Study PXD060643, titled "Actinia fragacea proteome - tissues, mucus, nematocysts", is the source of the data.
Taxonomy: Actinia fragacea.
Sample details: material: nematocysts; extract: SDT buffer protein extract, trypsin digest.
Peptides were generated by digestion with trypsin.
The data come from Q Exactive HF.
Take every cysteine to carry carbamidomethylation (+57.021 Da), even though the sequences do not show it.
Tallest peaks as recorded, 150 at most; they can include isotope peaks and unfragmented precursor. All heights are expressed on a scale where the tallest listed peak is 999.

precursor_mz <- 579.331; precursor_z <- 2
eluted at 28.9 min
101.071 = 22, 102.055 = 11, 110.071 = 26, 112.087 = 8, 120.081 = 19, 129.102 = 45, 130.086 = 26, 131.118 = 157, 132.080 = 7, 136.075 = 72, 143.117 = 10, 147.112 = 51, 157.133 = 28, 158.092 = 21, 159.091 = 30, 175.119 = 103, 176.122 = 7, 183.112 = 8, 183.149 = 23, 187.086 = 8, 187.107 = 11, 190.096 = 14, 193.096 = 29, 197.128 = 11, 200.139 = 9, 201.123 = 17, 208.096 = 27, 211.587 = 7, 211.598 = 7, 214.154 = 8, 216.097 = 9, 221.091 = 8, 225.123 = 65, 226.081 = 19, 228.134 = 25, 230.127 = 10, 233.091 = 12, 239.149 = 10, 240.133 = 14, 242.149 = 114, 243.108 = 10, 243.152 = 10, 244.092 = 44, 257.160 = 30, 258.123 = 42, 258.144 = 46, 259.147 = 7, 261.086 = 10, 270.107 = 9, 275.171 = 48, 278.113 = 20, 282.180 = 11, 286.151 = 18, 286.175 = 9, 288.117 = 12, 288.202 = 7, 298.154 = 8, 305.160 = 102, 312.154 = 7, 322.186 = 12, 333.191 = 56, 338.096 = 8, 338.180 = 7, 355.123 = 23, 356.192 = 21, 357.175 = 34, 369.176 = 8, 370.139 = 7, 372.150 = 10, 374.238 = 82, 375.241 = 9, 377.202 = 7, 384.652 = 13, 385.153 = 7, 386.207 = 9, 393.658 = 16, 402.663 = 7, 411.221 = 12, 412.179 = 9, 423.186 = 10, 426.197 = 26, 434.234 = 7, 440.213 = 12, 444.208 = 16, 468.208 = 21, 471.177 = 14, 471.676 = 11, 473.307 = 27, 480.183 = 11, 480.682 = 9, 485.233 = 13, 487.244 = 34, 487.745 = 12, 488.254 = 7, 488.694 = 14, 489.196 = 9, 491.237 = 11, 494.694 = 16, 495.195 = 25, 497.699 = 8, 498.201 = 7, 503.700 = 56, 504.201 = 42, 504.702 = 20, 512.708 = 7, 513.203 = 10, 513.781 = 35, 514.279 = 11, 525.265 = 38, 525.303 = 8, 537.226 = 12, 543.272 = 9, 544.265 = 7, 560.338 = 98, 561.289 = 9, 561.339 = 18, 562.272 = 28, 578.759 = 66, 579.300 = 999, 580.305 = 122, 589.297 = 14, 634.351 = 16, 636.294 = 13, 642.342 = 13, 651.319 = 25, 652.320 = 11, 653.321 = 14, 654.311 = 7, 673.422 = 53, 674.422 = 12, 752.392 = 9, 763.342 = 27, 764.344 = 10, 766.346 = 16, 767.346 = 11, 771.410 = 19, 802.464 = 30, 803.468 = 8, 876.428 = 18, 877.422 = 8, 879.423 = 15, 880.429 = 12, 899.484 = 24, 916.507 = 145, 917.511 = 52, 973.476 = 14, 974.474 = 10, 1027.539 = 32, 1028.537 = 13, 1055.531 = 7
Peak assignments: y(8) 916.507, b(2) 242.149, y(5) 560.338, y(3) 374.238, b(2)-17 225.123, y(6) 673.422, y(8) iso1 917.511, y(1) 147.112, y(2) 275.171, y(2)-17 258.144, y(1)-18 129.102, y(9)-18^2+ 513.781, internal NEI 357.175, y(9)-17 1027.539, y(2)-18 257.160, y(7) 802.464, y(4) 473.307, y(1)-17 130.086, y(8)-17 899.484, imm. Q 101.071, b(3) 356.192, b(4)-17 468.208, y(5) iso1 561.339, internal NEIS 444.208, y(9)-17 iso1 1028.537, b(4) 485.233, y(6) iso1 674.422, y(9)-18^2+ iso1 514.279, imm. E 102.055, b(2) iso1 243.152, internal QNE 372.150, internal SVV 286.175, y(3) iso1 375.241, a(2) 214.154, y(7) iso1 803.468, y(2)-17 iso1 259.147, b(3)-18 338.180
Rank 1: LQNEISVVQK
P(correct): 99%
Alternatives: nothing close
PTMs: none
Molecular formula: C50H88N14O17
Theoretical neutral mass: 1156.6452 Da
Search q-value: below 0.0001
Source protein: Major antigen-like (LOC116302482, A0A6P8ILJ0)
Position in protein: 2025-2034
Neutral mass: 1156.647 Da
Order not shown by the fragments: L1-Q2